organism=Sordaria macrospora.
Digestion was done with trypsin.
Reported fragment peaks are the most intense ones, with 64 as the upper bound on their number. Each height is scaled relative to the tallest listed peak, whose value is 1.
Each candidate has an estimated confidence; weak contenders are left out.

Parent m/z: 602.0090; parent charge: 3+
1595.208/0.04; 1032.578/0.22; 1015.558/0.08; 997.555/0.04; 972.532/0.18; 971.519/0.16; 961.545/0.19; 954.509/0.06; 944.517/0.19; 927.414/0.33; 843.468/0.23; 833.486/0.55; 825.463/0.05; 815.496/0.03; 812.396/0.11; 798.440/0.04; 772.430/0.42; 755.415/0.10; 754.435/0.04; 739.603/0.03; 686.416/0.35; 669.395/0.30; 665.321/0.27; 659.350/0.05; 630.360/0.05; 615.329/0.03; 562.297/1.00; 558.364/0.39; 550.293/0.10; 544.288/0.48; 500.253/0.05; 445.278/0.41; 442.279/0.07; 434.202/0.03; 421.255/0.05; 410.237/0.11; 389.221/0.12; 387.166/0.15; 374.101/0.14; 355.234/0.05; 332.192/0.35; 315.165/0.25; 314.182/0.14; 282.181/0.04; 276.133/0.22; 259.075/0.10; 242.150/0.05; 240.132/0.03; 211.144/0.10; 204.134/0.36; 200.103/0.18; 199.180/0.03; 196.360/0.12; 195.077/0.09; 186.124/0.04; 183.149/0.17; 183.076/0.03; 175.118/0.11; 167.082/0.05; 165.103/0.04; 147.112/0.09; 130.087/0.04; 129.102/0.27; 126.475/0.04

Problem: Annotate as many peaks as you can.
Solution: 129.102 -> y1-H2O, 130.087 -> y1-NH3, 147.112 -> y1, 183.149 -> int. PI-CO, 186.124 -> y2-H2O, 200.103 -> int. AQ, 204.134 -> y2, 211.144 -> int. PI, 240.132 -> b2-NH3, 242.150 -> int. QL, 276.133 -> int. QF, 282.181 -> int. PIA, 314.182 -> y3-H2O, 315.165 -> y3-NH3, 332.192 -> y3, 355.234 -> int. QLL, 410.237 -> int. PIAQ, 434.202 -> int. QFGT, 445.278 -> y4, 544.288 -> b5-H2O, 558.364 -> y5, 562.297 -> b5, 659.350 -> b6, 669.395 -> y6-NH3, 686.416 -> y6, 755.415 -> b7-NH3, 772.430 -> b7, 825.463 -> b8-H2O, 833.486 -> y7, 843.468 -> b8, 944.517 -> y8-NH3, 954.509 -> b9-NH3, 961.545 -> y8, 971.519 -> b9, 1015.558 -> y9-NH3, 1032.578 -> y9

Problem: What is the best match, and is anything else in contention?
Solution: KQFGTPIAQFQLLQGK (0.99)

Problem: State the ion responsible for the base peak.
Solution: The annotation at m/z 562.297 is b5, which stands for the first 5 residues (KQFGT), charge 1+.

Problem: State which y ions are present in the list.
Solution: y1, y2, y3, y4, y5, y6, y7, y8 and y9.